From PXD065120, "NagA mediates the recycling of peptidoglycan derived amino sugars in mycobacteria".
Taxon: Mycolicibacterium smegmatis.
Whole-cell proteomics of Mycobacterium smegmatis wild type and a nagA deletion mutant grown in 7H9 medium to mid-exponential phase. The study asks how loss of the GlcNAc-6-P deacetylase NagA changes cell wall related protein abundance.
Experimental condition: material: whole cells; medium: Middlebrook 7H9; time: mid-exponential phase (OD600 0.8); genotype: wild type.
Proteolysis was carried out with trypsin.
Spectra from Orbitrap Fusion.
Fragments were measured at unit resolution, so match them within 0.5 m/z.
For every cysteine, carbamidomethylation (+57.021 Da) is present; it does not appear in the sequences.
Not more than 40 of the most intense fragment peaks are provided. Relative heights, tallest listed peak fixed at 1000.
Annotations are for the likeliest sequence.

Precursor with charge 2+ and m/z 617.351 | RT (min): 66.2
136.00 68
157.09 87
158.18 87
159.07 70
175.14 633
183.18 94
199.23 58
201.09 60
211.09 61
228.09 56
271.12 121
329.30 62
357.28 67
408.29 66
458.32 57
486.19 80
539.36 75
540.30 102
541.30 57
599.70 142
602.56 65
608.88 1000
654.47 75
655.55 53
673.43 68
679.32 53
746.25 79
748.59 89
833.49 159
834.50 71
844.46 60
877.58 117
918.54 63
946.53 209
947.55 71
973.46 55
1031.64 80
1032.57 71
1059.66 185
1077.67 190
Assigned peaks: {"y1-H2O": 157.09, "y1": 175.14, "b2-NH3": 211.09, "b2": 228.09, "a3": 329.30, "b3": 357.28, "a4": 458.32, "b4": 486.19, "y9++": 539.36, "y6": 748.59, "b7": 833.49, "b7 13C": 834.50, "y7": 877.58, "a8": 918.54, "b8": 946.53, "b8 13C": 947.55, "a9": 1031.64, "b9": 1059.66, "y9": 1077.67}
Sequences that fit:
1) RAEELFSLLR [confident, 99%]
Molecular formula: C55H92N16O16 | Theoretical neutral mass: 1232.6877 Da | Intensity explained: 49% | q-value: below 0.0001 | Protein match: ATP synthase gamma chain (atpG, A0R201) | Species: Mycolicibacterium smegmatis | Neutral mass: 1232.687 Da | Stretches of unproven order: L5-S7